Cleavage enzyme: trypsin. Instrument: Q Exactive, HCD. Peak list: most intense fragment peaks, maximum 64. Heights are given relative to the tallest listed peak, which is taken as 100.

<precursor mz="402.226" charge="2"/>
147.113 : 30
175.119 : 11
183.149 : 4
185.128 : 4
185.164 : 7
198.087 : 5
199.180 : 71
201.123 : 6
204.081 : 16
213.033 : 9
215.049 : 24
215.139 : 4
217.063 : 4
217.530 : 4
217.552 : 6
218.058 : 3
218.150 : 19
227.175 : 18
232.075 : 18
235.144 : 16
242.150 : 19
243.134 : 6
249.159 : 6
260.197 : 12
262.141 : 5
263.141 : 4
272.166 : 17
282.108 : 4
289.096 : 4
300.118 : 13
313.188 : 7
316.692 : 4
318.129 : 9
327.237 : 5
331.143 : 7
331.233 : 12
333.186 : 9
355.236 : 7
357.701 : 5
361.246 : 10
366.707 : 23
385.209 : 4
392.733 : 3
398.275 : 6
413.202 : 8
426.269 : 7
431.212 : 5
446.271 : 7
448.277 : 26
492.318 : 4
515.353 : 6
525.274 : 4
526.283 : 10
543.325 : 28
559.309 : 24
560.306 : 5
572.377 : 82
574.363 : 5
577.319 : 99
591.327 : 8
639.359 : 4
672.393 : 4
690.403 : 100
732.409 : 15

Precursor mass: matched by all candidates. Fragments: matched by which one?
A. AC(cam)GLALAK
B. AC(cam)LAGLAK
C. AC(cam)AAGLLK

Answer A: AC(cam)GLALAK.

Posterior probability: 99%
Peak identities: 147.113 y1 | 201.123 y2-NH3 | 204.081 a2 | 218.150 y2 | 232.075 b2 | 242.150 int GLA | 289.096 b3 | 331.143 int C(cam)GL | 331.233 y3 | 355.236 int GLAL | 366.707 y7++ | 515.353 y5 | 572.377 y6 | 732.409 y7